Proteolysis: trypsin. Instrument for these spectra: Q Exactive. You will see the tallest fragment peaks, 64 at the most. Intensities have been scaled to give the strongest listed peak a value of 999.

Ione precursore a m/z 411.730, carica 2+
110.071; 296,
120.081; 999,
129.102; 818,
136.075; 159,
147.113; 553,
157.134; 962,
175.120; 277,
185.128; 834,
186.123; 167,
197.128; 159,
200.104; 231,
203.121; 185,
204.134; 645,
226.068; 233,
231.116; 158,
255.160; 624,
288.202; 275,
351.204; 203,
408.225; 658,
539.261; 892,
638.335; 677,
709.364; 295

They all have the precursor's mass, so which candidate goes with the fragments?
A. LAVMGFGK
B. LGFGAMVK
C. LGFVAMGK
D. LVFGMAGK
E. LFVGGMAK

LAVMGFGK, labeled A.

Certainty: 0.99
Fragment ions:
m/z 120.081: imm. F
m/z 129.102: y1-H2O
m/z 147.113: y1
m/z 157.134: a2
m/z 185.128: b2
m/z 186.123: y2-H2O
m/z 203.121: internal VM-CO
m/z 204.134: y2
m/z 231.116: internal VM
m/z 351.204: y3
m/z 408.225: y4
m/z 539.261: y5
m/z 638.335: y6
m/z 709.364: y7